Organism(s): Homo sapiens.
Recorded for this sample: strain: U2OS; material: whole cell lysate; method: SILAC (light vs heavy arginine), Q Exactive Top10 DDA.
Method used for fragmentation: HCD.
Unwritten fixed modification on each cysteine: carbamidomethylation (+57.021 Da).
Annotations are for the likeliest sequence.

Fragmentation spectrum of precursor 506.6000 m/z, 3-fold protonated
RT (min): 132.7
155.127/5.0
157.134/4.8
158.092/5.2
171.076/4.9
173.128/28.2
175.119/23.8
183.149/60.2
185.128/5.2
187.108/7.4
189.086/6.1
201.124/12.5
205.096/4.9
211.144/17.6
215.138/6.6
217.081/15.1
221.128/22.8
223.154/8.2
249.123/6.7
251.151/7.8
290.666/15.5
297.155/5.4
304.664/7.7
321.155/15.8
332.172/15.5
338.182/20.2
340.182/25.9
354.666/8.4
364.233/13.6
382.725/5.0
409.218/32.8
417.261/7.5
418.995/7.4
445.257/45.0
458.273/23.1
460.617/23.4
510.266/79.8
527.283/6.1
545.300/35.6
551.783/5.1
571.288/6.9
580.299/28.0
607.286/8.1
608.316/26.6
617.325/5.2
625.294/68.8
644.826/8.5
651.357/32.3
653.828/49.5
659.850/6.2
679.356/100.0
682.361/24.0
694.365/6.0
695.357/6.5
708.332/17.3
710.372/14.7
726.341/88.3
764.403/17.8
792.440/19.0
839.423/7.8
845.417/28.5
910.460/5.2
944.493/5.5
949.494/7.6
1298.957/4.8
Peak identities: 157.13 AI-CO internal | 158.09 y1-NH3 | 175.12 y1 | 185.13 AI internal | 189.09 TD-CO internal | 215.14 IT internal | 217.08 TD internal | 223.15 HI-CO internal | 251.15 HI internal | 304.66 b5^2 | 321.16 y2-NH3 | 332.17 b3 | 338.18 y2 | 340.18 b6^2 | 354.67 y6-H2O^2 | 409.22 y3 | 417.26 a4 | 445.26 b4 | 510.27 y4 | 607.29 y5-H2O | 608.32 b5 | 625.29 y5 | 651.36 a6 | 653.83 y11-NH3^2 | 679.36 b6 | 708.33 y6-H2O | 726.34 y6 | 792.44 b7 | 839.42 y7 | 910.46 y8
ID: PPHIYAITDTAYR, strong, 90%
Elemental formula: C70H104N18O20; Precursor error: +7.1 ppm; Backbone bonds with an ion: 10 of 12; Source protein: Myosin-9 (MYH9, P35579); Protein positions: 147-159; Taxon: Homo sapiens; Residues the ladder does not order: P1-H3